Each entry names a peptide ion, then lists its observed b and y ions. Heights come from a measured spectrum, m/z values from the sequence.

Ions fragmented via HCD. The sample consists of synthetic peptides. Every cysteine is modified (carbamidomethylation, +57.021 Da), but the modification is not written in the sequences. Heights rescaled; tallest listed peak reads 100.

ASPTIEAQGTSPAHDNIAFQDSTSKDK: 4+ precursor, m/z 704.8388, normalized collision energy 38
147.113	25	y1
159.076	39	b2
256.129	12	b3
262.140	40	y2
333.177	8	y6^2
357.177	8	b4
390.235	31	y3
390.690	8	y7^2
454.720	6	y8^2
477.267	55	y4
528.254	13	y9^2
563.772	5	y10^2
578.314	33	y5
620.314	12	y11^2
665.346	74	y6
677.336	6	y12^2
780.373	100	y7
803.379	16	y14^2
887.424	22	y16^2
908.432	42	y8
930.940	14	y17^2
981.464	8	y18^2
1009.974	20	y19^2
1055.500	49	y9
1076.501	5	b21^2
1109.522	20	y21^2
1126.537	36	y10
1174.043	6	y22^2
1239.622	4	y11
1353.664	11	y12
1468.691	9	y13

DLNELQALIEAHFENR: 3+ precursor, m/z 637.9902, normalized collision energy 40
175.119	15	y1
229.118	53	b2
289.162	50	y2
343.161	34	b3
351.670	26	y5^2
387.188	15	y6^2
418.204	21	y3
451.709	14	y7^2
472.204	22	b4
508.251	26	y8^2
564.793	14	y9^2
565.273	60	y4
585.288	2	b5
600.312	19	y10^2
664.341	5	y11^2
702.332	57	y5
713.346	2	b6
720.883	3	y12^2
773.369	77	y6
784.384	1	b7
785.405	1	y13^2
902.411	100	y7
1015.496	75	y8
1128.580	42	y9
1139.594	1	b10
1199.617	44	y10
1327.675	12	y11
1440.759	3	y12

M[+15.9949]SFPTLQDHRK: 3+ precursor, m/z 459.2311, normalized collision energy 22
147.113	1	y1
220.640	5	y3^2
235.075	14	b2
342.183	1	y5^2
382.143	10	b3
398.725	1	y6^2
440.273	3	y3
449.249	6	y7^2
497.775	100	y8^2
555.300	5	y4
571.309	35	y9^2
614.825	21	y10^2
683.358	3	y5

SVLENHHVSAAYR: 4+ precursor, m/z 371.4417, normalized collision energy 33
175.119	67	y1
187.108	23	b2
306.159	4	b8^3
338.182	37	y2
409.219	38	y3
470.741	16	y8^2
480.257	36	y4
527.763	7	y9^2
567.289	100	y5
592.284	14	y10^2
648.826	5	y11^2
666.357	67	y6
680.336	4	b6
803.416	54	y7
817.395	5	b7

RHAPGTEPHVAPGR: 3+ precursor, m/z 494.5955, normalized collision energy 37
175.119	32	y1
183.106	6	b3^2
294.167	6	b2
310.667	7	b6^2
318.682	38	y6^2
329.193	22	y3
365.204	22	b3
367.209	31	y7^2
375.188	10	b7^2
400.230	62	y4
423.714	11	b8^2
462.257	5	b4
492.244	14	b9^2
499.299	100	y5
519.279	18	b5
620.326	20	b6
636.358	24	y6
733.410	19	y7
749.369	52	b7
846.422	8	b8